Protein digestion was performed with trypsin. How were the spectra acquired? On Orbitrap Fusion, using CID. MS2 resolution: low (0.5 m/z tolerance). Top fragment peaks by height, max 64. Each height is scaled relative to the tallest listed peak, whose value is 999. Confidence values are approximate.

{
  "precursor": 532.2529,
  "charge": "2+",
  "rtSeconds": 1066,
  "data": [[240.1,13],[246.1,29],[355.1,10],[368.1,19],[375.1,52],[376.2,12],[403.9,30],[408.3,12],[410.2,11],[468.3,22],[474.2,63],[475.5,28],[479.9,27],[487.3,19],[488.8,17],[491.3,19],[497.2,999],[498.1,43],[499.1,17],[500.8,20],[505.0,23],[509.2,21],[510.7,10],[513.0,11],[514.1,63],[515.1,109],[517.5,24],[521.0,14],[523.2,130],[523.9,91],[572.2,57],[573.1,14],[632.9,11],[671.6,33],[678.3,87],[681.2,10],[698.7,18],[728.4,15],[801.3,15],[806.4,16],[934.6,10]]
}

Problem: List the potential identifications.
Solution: EQQGM(+15.99)VEAR - secure, 99%

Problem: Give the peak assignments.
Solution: {"246.1": "y(2)", "375.1": "y(3)", "376.2": "y(3) iso1", "403.9": "y(7) 2+", "474.2": "y(4)", "523.2": "p-H2O 2+", "572.2": "b(5)-H2O", "678.3": "y(6)"}

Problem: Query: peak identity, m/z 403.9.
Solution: The signal at m/z 403.9 is annotated y(7) 2+: the last 7 residues (QGMVEAR), charge 2+.